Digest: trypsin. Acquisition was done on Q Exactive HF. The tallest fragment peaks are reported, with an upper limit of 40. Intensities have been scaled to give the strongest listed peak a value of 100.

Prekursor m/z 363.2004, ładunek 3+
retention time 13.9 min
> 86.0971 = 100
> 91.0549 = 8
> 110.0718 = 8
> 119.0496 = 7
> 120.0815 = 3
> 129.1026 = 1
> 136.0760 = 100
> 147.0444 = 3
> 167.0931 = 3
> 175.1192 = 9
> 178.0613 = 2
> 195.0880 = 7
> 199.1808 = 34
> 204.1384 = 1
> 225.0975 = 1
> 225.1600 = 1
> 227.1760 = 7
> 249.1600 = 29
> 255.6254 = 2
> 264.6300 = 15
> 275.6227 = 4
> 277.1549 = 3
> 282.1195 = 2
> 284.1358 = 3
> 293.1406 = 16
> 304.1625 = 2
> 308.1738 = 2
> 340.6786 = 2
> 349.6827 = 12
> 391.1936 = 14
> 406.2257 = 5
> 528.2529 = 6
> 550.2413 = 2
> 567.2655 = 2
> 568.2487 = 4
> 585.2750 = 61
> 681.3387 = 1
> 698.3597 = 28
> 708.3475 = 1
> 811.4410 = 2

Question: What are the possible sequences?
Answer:
* YIIIGHSER	0.99

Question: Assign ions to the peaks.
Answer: 86.10 imm. L/I, 110.07 imm. H, 136.08 imm. Y, 167.09 internal-GH-CO, 175.12 y_1, 195.09 internal-GH, 199.18 internal-II-CO, 225.10 internal-HS, 227.18 internal-II, 249.16 a_2, 255.63 y_4-H2O(2+), 264.63 y_4(2+), 277.15 b_2, 282.12 internal-GHS, 284.14 y_5-H2O(2+), 293.14 y_5(2+), 304.16 y_2, 308.17 internal-IGH, 340.68 y_6-H2O(2+), 349.68 y_6(2+), 391.19 y_3, 406.23 y_7(2+), 528.25 y_4, 567.27 y_5-H2O, 568.25 y_5-NH3, 585.28 y_5, 681.34 y_6-NH3, 698.36 y_6, 811.44 y_7

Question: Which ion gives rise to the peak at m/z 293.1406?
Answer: The annotation at m/z 293.1406 is y_5(2+), which stands for the last 5 residues (GHSER), charge 2+.

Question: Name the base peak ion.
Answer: m/z 86.0971 = imm. L/I; the immonium ion of leucine or isoleucine.

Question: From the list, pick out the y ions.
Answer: y1, y2, y3, y4, y5, y6 and y7.